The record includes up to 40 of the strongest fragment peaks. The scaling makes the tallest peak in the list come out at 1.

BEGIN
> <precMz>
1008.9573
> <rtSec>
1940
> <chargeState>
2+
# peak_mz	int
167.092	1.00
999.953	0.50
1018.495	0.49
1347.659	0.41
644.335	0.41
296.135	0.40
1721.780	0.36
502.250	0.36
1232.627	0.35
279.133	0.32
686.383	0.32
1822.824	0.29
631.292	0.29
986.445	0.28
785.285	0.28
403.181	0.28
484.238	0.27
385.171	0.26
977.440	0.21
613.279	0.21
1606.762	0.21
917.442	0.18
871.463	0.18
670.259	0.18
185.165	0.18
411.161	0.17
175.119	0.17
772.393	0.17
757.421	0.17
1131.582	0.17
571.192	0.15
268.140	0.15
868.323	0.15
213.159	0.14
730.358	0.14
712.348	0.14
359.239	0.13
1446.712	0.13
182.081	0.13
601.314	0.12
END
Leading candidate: H[+57.0215]TDC[+57.0215]VDTITC[+57.0215]APTEAIR - 50%; alternatively [+57.0215]-HTDC[+57.0215]VDTITC[+57.0215]APTEAIR - 40%
Localization is not certain.
Peak labels (first sequence): 167.09 a1, 175.12 y1, 268.14 a2, 296.14 b2, 359.24 y3, 411.16 b3, 571.19 b4, 670.26 b5, 686.38 y6, 757.42 y7, 785.29 b6, 868.32 b7-H2O, 917.44 y8, 999.95 precursor-H2O 2+, 1018.50 y9, 1131.58 y10, 1232.63 y11, 1347.66 y12, 1446.71 y13, 1606.76 y14, 1721.78 y15, 1822.82 y16

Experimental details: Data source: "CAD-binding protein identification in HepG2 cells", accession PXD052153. The sample is from Homo sapiens. The sample: strain: HepG2; material: cell lysate; genotype: stable expression of FLAG-tagged CAD; treatment: pull-down with bait FLAG-CAD; extract: anti-FLAG M2 affinity purification, on-bead tryptic digest. Cleavage enzyme: trypsin. Instrument: Q Exactive (fragmentation by HCD).